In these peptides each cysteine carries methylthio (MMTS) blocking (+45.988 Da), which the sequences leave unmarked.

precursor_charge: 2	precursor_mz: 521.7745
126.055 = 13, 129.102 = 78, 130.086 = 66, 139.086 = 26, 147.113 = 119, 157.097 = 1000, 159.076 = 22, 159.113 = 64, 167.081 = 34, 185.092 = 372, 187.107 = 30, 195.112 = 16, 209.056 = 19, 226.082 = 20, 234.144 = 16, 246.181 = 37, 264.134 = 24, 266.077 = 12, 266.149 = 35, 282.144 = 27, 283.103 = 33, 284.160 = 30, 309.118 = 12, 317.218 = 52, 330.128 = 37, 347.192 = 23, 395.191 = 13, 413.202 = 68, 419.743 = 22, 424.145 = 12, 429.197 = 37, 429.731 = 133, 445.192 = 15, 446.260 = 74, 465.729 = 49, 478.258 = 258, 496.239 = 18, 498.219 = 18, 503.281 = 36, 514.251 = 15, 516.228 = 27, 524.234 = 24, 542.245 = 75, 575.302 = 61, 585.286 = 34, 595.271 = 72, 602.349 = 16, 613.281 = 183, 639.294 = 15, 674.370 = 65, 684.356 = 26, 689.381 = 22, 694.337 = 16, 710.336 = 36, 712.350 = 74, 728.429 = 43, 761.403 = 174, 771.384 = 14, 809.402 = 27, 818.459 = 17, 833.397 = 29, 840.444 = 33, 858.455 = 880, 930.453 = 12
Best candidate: SPPSVEEAVK (firm, 99%)
Intensity explained: 82%; Protein: Uncharacterized protein (AXG93_2167s1190, A0A176W438); Organism: Marchantia polymorpha; Measured neutral mass: 1041.534 Da; Residues the ladder does not order: none
Peaks accounted for: 129.10 (y(1)-H2O) | 130.09 (y(1)-NH3) | 147.11 (y(1)) | 157.10 (a(2)) | 159.11 (SV-CO internal) | 167.08 (b(2)-H2O) | 185.09 (b(2)) | 187.11 (SV internal) | 195.11 (PP internal) | 246.18 (y(2)) | 264.13 (b(3)-H2O) | 266.15 (PSV-H2O internal) | 282.14 (b(3)) | 284.16 (PSV internal) | 317.22 (y(3)) | 330.13 (EEA internal) | 413.20 (PSVE internal) | 429.20 (VEEA internal) | 429.73 (y(8)(2+)) | 445.19 (SVEE internal) | 446.26 (y(4)) | 478.26 (y(9)(2+)) | 542.25 (PSVEE internal) | 575.30 (y(5)) | 613.28 (PSVEEA internal) | 639.29 (PPSVEE internal) | 674.37 (y(6)) | 761.40 (y(7)) | 840.44 (y(8)-H2O) | 858.46 (y(8))

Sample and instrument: The material is from Marchantia polymorpha. Protease for the digest: trypsin. Recorded with HCD fragmentation (instrument: Orbitrap Exploris 480).